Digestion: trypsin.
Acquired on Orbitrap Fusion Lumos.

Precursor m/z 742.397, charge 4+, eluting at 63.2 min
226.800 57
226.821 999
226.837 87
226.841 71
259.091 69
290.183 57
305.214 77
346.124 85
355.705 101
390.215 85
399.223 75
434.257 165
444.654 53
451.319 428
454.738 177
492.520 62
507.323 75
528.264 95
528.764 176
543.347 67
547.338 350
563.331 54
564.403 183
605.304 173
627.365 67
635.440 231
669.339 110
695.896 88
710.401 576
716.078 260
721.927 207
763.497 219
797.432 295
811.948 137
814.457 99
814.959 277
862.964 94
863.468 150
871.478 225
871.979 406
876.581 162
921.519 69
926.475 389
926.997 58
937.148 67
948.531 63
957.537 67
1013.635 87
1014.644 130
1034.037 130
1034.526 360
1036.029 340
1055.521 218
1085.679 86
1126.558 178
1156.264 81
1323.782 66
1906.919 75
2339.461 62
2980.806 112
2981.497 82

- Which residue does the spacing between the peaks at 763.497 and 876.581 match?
  The spacing of 113.084 matches leucine or isoleucine (L/I), whose residue mass is 113.084.

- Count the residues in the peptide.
  Residue count: 21.

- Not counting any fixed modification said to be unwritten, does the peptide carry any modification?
  Yes. To be listed: a TMTpro tag on the N-terminus and a TMTpro tag on K21.

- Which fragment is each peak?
  451.319 → y1
564.403 → y2
635.440 → y3
763.497 → y4
876.581 → y5
1013.635 → y6
507.323 → y6^2+
814.457 → y12^2+
871.478 → y13^2+
434.257 → b1
547.338 → b2
710.401 → b3
797.432 → b4
926.475 → b5
1055.521 → b6
1126.558 → b7
862.964 → y13-NH3^2+
346.124 → internal SEE
305.214 → cleaved tag
863.468 → y13-NH3^2+ isotope
871.979 → y13^2+ isotope

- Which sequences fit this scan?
  [TMTpro]-ELYSEEAVNGETQQAHLQAIK[TMTpro] (confident, 99%)

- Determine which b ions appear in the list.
  b1, b2, b3, b4, b5, b6 and b7.

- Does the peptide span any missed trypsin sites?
  There are none.